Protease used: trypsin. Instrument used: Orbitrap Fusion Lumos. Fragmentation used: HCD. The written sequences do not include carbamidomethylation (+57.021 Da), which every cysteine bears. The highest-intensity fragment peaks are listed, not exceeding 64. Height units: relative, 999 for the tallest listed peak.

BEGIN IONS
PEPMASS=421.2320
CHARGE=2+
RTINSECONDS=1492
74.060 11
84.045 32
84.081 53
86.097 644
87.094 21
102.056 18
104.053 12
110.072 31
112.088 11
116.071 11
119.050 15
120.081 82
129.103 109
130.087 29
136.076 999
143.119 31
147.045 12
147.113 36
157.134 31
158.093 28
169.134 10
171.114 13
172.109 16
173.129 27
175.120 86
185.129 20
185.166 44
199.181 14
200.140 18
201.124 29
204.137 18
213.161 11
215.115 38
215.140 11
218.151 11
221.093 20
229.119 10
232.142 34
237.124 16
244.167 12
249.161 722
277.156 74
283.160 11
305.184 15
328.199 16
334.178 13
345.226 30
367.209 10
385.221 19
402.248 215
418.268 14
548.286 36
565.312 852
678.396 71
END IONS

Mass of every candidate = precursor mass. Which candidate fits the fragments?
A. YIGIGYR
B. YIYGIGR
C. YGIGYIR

The answer is YIYGIGR, option B.

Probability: 0.99
Annotation: 136.08 Imm-Y, 565.31 y5, 249.16 a2, 86.10 Imm-L/I, 402.25 y4, 175.12 y1, 277.16 b2, 678.40 y6, 215.12 y2-NH3, 548.29 y5-NH3, 232.14 y2, 143.12 GI-CO internal, 345.23 y3, 158.09 y1-NH3, 221.09 YG internal, 385.22 y4-NH3, 328.20 y3-NH3, 171.11 GI internal, 334.18 IYG internal, 283.16 y5^2+, 112.09 Imm-R-NH3